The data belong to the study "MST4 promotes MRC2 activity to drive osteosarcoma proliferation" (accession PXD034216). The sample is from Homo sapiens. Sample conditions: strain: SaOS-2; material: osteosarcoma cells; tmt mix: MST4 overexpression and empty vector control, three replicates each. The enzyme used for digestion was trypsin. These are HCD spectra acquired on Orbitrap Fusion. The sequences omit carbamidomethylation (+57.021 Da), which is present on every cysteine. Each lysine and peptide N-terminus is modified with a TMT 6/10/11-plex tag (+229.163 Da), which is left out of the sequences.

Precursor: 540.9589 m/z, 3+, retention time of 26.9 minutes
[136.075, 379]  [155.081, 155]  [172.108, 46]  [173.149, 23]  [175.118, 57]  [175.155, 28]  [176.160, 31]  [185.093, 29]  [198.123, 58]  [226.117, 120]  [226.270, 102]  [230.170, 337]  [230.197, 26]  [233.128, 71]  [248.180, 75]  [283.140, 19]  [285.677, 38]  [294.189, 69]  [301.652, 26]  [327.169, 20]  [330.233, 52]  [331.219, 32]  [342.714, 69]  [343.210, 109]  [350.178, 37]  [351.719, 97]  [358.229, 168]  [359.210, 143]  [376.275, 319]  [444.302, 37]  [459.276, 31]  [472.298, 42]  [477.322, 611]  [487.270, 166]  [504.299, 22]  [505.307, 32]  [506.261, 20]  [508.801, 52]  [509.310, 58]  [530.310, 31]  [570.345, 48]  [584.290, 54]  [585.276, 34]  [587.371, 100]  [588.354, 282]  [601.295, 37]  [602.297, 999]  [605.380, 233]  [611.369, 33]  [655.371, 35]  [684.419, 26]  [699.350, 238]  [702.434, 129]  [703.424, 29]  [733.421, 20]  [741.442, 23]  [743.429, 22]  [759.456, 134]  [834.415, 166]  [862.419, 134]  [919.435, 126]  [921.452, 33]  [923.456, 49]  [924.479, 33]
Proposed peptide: QEDPYGPQTK [99%]
Elemental formula: C66[13C]8H115N15[15N]2O23 | Monoisotopic mass: 1619.8561 Da | Mass error: -0.7 ppm | Intensity explained: 79% | Backbone bonds with an ion: 9 of 9 | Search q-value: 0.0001 | Source protein: NF-kappa-B-repressing factor (NKRF, O15226) | Position in protein: 72-81 | Organism: Homo sapiens | Residues the ladder does not order: none
Fragment annotation: 136.075 = Y immonium; 155.081 = internal GP; 198.123 = internal PQ-CO; 226.117 = internal PQ; 230.170 = tag ion; 283.140 = internal GPQ; 294.189 = y(3)-H2O^2; 330.233 = a(1); 342.714 = y(4)-H2O^2; 343.210 = y(4)-NH3^2; 351.719 = y(4)^2; 358.229 = b(1); 376.275 = y(1); 459.276 = a(2); 477.322 = y(2); 487.270 = b(2); 584.290 = b(3)-H2O; 585.276 = b(3)-NH3; 587.371 = y(3)-H2O; 588.354 = y(3)-NH3; 602.297 = b(3); 605.380 = y(3); 684.419 = y(4)-H2O; 699.350 = b(4); 702.434 = y(4); 741.442 = y(5)-H2O; 759.456 = y(5); 834.415 = a(5); 862.419 = b(5); 919.435 = b(6)